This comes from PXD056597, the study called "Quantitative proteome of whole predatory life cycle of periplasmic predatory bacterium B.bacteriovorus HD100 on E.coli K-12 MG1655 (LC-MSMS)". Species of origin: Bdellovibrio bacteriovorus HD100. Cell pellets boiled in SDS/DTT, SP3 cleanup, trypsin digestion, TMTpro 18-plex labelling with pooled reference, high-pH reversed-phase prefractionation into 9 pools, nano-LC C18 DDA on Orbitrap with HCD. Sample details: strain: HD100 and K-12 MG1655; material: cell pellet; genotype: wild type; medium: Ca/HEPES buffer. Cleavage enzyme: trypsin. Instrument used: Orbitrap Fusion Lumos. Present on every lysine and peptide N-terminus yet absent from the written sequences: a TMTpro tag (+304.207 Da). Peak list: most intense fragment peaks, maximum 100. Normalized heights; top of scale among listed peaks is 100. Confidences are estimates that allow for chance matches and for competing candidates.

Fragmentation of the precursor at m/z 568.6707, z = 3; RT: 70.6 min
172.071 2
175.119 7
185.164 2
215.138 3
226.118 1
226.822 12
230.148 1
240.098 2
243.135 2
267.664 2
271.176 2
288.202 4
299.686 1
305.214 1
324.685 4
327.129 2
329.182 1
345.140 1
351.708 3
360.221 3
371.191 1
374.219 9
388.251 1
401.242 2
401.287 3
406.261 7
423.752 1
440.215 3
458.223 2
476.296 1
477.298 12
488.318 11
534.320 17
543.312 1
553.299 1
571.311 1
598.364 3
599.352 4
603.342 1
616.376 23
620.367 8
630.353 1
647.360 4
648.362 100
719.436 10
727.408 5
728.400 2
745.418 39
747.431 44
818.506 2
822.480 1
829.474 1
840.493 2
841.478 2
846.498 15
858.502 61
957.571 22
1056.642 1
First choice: TAGNVVIEQSLLR (99%)
Modifications: only the fixed ones; Elemental formula: C68[13C]7H131N19[15N]2O23; Bonds covered: 12 of 12; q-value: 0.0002; Species: Bdellovibrio bacteriovorus; Order not shown by the fragments: none
Peaks accounted for: y1+ (175.119); y2+ (288.202); y3+ (401.287); y4+ (488.318); y5+ (616.376); y6+ (745.418); y7+ (858.502); y8+ (957.571); y9+ (1056.642); b1+ (406.261); b2+ (477.298); b3+ (534.320); b4+ (648.362); b5+ (747.431); b6+ (846.498); y2-NH3+ (271.176); y5-H2O+ (598.364); y5-NH3+ (599.352); y5-H2O++ (299.686); y6-H2O+ (727.408); y7-H2O+ (840.493); y7-NH3+ (841.478); b4-H2O+ (630.353); b6-NH3+ (829.474); a4+ (620.367); a5+ (719.436); a6+ (818.506); internal GN (172.071); internal IE-CO (215.138); internal IE (243.135); internal EQS-H2O (327.129); internal QSL (329.182); internal EQS (345.140); internal IEQ (371.191); internal IEQS (458.223); cleaved tag (305.214)